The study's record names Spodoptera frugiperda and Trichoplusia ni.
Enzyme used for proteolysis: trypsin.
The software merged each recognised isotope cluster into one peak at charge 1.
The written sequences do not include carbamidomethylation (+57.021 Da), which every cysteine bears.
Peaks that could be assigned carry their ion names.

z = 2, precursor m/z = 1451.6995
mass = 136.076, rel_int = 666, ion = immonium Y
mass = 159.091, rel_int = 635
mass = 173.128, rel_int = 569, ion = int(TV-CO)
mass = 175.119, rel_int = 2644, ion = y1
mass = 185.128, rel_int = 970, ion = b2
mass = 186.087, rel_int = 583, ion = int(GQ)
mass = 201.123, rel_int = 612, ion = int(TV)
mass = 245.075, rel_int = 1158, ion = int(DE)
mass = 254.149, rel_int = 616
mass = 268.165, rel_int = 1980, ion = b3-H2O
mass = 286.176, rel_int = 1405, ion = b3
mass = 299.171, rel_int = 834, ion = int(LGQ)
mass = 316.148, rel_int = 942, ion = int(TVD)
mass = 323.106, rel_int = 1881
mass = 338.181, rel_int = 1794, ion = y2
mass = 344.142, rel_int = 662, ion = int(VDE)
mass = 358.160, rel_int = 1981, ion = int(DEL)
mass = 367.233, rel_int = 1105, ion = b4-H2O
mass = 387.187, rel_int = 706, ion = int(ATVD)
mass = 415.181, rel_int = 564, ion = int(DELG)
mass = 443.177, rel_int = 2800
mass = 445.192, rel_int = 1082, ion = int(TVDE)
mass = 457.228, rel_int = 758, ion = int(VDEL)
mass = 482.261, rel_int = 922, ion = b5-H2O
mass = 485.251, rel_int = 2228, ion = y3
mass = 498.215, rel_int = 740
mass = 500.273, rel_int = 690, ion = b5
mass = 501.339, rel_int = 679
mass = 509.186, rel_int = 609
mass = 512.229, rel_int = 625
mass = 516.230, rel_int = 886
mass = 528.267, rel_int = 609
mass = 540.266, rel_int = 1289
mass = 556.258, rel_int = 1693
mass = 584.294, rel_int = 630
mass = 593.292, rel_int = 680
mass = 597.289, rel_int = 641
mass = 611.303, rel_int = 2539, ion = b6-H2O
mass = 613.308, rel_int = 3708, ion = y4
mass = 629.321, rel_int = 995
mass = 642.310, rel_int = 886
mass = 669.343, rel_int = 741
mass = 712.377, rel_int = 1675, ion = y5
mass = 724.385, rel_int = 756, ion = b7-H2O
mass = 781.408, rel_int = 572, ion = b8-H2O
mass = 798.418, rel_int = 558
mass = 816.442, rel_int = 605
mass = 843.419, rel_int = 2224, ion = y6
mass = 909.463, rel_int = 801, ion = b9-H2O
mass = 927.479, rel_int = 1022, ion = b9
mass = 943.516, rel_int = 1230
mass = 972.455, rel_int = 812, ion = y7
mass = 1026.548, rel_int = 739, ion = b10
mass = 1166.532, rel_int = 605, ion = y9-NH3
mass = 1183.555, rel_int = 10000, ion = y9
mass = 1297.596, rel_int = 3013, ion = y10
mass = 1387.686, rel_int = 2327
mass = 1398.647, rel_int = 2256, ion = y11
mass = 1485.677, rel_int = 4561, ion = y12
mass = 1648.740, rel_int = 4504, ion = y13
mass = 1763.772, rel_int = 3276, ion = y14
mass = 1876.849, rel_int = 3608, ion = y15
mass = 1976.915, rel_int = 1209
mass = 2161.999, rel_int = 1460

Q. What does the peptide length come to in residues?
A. 25 residues.

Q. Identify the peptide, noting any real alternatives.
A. IATVDELGQVLDYSTNPNEMVQFYR (prob. 99%)

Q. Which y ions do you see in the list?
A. y1, y2, y3, y4, y5, y6, y7, y9, y10, y11, y12, y13, y14 and y15.